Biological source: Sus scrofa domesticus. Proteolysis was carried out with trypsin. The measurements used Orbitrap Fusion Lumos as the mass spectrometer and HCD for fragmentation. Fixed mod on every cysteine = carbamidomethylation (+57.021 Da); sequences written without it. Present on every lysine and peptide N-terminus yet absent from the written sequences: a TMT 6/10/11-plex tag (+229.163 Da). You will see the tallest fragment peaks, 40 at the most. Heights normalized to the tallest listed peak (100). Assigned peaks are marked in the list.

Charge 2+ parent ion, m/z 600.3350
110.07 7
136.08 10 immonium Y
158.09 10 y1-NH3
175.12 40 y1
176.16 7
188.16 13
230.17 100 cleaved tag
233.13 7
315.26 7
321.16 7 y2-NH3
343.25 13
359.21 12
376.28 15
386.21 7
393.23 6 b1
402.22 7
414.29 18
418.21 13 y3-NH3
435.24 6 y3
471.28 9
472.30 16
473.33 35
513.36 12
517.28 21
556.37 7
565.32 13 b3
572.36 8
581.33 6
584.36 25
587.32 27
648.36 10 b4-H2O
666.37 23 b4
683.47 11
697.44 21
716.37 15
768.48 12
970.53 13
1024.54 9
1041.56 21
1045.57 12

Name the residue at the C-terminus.
Arginine, i.e. R.

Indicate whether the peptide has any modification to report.
Modifications to report: none.

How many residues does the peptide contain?
8 amino acid residues.

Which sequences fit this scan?
1) YTATVPYR (confidence 99%)

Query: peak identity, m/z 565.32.
The peak at m/z 565.32 belongs to b3, i.e. the first 3 residues (YTA), charge 1+.

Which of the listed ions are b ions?
b1, b3 and b4.

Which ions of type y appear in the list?
y1 and y3.

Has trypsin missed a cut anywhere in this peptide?
No missed sites.